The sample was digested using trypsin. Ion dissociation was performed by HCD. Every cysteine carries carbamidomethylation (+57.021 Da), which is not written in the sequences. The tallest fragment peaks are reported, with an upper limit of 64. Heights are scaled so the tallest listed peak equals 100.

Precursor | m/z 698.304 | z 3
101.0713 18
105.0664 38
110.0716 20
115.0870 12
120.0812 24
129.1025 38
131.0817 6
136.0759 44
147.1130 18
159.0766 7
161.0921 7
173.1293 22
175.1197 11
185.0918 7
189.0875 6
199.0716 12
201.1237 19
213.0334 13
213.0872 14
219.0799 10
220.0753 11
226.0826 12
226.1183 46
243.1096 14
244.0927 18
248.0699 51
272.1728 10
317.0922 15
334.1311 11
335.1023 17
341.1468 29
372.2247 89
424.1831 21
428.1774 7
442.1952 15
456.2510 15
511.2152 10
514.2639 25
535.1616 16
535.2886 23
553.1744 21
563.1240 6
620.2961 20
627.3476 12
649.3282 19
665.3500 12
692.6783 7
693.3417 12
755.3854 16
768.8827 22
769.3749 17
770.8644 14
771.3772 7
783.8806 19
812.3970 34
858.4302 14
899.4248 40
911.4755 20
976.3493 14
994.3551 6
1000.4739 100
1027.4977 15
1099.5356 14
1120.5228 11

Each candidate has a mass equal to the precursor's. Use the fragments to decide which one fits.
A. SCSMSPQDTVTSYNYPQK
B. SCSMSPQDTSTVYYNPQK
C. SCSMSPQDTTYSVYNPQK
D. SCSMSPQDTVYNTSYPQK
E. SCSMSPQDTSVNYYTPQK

Answer: A
How many b and y ions does each candidate match? 13 for A, 11 for B, 9 for C, 10 for D and 8 for E.

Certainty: secure, 99%
Ion assignments: 101.0713: Imm-Q | 129.1025: y1-H2O | 136.0759: Imm-Y | 147.1130: y1 | 161.0921: int TS-CO | 173.1293: int TV-CO | 185.0918: int SP | 189.0875: int TS | 201.1237: int TV | 219.0799: int SM | 220.0753: a2 | 226.1183: int PQ | 244.0927: int QD | 248.0699: b2 | 317.0922: b3-H2O | 335.1023: b3 | 341.1468: int PQD | 372.2247: y3 | 428.1774: int SPQD | 442.1952: int PQDT | 535.1616: b5-H2O | 535.2886: y4 | 553.1744: b5 | 649.3282: y5 | 770.8644: y13(2+) | 812.3970: y6 | 899.4248: y7 | 976.3493: b9-H2O | 994.3551: b9 | 1000.4739: y8 | 1099.5356: y9